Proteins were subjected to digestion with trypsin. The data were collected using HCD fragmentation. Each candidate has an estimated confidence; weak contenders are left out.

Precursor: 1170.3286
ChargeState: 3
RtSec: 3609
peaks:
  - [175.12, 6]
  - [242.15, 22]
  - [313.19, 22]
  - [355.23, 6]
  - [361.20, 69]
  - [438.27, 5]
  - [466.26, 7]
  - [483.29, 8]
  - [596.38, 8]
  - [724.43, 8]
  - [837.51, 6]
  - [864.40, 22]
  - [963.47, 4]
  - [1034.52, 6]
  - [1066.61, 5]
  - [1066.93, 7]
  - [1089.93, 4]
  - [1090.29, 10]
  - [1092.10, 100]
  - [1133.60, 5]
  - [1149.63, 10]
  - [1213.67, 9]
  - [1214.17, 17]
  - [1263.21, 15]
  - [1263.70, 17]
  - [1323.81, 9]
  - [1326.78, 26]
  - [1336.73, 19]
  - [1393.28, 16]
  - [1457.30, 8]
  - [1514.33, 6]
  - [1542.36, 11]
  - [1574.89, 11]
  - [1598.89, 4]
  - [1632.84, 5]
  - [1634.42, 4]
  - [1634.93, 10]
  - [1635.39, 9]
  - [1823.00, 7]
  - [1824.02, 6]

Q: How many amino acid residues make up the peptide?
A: A total of 32 residues.

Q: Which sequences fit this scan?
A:
1. LQALGLQLFVKDPALRLPTVTTVAVPAGYDWR [99%]

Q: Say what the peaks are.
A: 1092.10 y20++ | 361.20 y2+ | 1326.78 b12+ | 242.15 b2+ | 313.19 b3+ | 864.40 y7+ | 1336.73 y24++ | 1214.17 y22++ iso1 | 1393.28 y25++ | 1263.21 y23++ | 1542.36 y28++ | 1574.89 b30++ | 1149.63 y21++ | 1634.93 y30++ iso1 | 1213.67 y22++ | 596.38 b6+ | 1457.30 y26++ | 483.29 b5+ | 724.43 b7+ | 466.26 b5-NH3+ | 175.12 y1+ | 1034.52 y9+ | 355.23 LQL internal | 837.51 b8+ | 1632.84 y15+ | 1598.89 y29++ | 963.47 y8+ | 1634.42 y30++

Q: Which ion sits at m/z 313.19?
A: m/z 313.19 represents b3+, namely the first 3 residues (LQA), charge 1+.

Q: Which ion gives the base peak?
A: The ion at m/z 1092.10 is y20++, corresponding to the last 20 residues (PALRLPTVTTVAVPAGYDWR), charge 2+.

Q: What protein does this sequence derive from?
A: Alanine--glyoxylate aminotransferase (AGXT, P21549), residues 302 to 333.